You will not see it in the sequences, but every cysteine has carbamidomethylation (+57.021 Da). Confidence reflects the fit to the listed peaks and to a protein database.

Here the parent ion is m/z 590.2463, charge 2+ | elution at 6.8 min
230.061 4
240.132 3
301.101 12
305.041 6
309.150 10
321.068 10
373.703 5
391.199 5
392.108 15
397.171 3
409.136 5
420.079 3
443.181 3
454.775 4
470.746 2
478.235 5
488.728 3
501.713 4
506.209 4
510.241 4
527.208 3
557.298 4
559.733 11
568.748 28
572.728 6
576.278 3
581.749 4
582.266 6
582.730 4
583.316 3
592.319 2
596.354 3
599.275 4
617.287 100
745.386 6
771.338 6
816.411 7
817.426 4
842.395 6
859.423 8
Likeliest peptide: CCAK[Carbamyl]PESER (60%) / [Carbamyl]-CCAKPESER (25%)
Localization is not certain.
Matched peaks (first sequence): y5++ at 309.150; b2 at 321.068; y3 at 391.199; b3 at 392.108; int PESE at 443.181; y8-NH3++ at 501.713; y8++ at 510.241; y5-H2O at 599.275; y5 at 617.287; y7-NH3 at 842.395; y7 at 859.423

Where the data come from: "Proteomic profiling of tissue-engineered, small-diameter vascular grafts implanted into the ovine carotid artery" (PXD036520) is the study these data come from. In terms of species, the sample is from Ovis aries. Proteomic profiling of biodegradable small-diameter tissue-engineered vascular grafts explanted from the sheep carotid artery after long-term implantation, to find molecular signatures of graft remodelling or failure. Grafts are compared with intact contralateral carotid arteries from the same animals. Digestion: trypsin. Acquisition was done on timsTOF Pro.